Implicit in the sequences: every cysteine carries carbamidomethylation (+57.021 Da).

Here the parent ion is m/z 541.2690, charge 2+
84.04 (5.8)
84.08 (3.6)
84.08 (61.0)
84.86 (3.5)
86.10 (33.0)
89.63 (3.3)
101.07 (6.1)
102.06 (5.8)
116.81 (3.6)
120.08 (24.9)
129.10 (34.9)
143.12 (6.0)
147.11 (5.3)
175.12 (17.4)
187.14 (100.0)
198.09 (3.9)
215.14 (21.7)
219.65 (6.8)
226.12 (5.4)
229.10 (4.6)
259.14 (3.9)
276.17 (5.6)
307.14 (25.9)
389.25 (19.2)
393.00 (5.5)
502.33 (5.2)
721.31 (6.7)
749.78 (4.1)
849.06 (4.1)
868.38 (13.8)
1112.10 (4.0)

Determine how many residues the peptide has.
Residues: 8.

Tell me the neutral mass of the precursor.
1080.523 Da, found by subtracting 1.00728 from the m/z and multiplying the difference by 2.

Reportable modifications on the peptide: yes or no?
Yes, it bears phosphorylation on T7.

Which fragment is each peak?
147.11 (y1 +K) | 276.17 (b2 +KF) | 389.25 (b3 +I) | 502.33 (b4 +I) | 129.10 (y1-H2O) | 259.14 (b2-NH3) | 84.08 (imm(K-NH3)) | 86.10 (imm(L/I)) | 120.08 (imm(F))

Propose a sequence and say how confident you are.
KFIIDHT(+79.97)K
Conf.: 99%
Other possibilities: none

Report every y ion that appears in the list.
y1.

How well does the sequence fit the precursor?
Error in ppm: -12.4 (calculated m/z 541.2757).

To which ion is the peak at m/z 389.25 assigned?
m/z: 389.25 | Ion: b3 | Description: the first 3 residues (KFI), charge 1+